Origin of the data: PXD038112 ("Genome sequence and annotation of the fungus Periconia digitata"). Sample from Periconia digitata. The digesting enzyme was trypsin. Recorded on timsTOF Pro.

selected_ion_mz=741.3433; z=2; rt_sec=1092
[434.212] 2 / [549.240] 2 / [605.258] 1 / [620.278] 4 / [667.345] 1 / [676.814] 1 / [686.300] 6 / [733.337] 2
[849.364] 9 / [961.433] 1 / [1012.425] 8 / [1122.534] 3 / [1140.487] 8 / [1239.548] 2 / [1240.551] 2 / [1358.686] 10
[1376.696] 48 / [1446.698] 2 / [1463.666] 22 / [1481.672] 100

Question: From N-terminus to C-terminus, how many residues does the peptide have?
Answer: Number of residues: 11.

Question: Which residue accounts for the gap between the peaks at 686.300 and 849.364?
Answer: For a gap of 163.064, the match is tyrosine (Y), with residue mass 163.063.

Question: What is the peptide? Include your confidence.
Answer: EIVQYYHDVC(+57.02)R [0.99]

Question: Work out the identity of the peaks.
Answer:
| m/z | ion |
|---|---|
| 434.212 | y3 |
| 549.240 | y4 |
| 686.300 | y5 |
| 849.364 | y6 |
| 1012.425 | y7 |
| 1140.487 | y8 |
| 1239.548 | y9 |
| 620.278 | y9++ |
| 676.814 | y10++ |
| 1481.672 | p |
| 1240.551 | y9 isotope |

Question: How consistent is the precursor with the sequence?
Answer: The calculated value is m/z 741.3457, and the resulting error is -3.3 ppm.

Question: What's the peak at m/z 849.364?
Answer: Peak at m/z 849.364, assigned y6: the last 6 residues (YHDVCR), charge 1+.